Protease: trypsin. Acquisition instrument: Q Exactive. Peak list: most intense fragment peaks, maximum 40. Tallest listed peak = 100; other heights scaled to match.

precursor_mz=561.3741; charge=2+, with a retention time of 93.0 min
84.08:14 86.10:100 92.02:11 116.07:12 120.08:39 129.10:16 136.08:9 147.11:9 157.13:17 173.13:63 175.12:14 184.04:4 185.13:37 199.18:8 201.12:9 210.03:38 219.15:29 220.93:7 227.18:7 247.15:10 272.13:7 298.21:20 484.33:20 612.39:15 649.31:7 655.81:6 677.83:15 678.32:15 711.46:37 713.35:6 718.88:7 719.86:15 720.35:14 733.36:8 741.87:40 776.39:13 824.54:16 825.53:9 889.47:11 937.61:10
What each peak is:
| m/z | ion |
|---|---|
| 175.12 | y1 +R |
| 484.33 | y4 +PVL |
| 612.39 | y5 +Q |
| 711.46 | y6 +V |
| 824.54 | y7 +I |
| 185.13 | b2 +IA |
| 298.21 | b3 +L |
| 157.13 | a2 |
| 86.10 | imm L/I |
Matches: {"IALIVQPVLR": "confident, 99%"}
Modifications: none; Chemical formula: C53H96N14O12; Error: +0.4 ppm; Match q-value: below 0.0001; Residues whose order the peaks leave open: I1-A2, P7-L9